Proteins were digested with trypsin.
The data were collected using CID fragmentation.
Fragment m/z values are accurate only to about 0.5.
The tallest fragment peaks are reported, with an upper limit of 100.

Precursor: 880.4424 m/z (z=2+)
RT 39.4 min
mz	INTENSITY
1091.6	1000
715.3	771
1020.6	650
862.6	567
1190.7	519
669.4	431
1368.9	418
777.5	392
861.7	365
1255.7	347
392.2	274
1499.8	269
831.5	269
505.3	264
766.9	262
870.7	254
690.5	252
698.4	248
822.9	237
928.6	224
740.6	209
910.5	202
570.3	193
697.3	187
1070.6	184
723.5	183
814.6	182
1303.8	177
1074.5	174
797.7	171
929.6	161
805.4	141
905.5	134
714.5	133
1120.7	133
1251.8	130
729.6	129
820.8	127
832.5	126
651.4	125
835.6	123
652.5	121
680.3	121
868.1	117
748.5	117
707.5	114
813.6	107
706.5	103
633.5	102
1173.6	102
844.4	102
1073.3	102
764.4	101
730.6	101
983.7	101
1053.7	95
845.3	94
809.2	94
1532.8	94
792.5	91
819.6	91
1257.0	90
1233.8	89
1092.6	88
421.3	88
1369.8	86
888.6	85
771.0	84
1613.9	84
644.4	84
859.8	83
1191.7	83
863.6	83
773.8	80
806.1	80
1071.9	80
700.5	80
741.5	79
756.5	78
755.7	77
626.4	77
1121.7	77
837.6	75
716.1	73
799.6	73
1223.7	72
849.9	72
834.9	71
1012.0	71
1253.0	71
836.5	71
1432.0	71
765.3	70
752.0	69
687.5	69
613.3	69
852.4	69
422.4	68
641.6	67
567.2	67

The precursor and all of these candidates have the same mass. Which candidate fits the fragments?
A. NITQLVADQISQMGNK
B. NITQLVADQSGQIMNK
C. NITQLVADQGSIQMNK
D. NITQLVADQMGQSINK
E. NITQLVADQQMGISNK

Pick B, NITQLVADQSGQIMNK. b and y ions that find a matching peak: 17 for A, 24 for B, 20 for C, 17 for D and 17 for E.

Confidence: 90%
Marked peaks: 1091.6 y10+, 1020.6 y9+, 1190.7 y11+, 669.4 b6+, 1368.9 b13+, 777.5 y7+, 1255.7 b12+, 392.2 y3+, 1499.8 b14+, 505.3 y4+, 690.5 y6+, 740.6 b7+, 570.3 b5+, 1070.6 b10+, 723.5 b7-NH3+, 1303.8 y12+, 905.5 y8+, 651.4 b6-H2O+, 633.5 y5+, 1173.6 y11-NH3+, 983.7 b9+, 1053.7 b10-NH3+, 1532.8 y14+, 1092.6 y10+ M+1, 1369.8 b13+ M+1, 1613.9 b15+, 1191.7 y11+ M+1, 741.5 b7+ M+1, 837.6 b8-H2O+, 1432.0 y13+, 641.6 a6+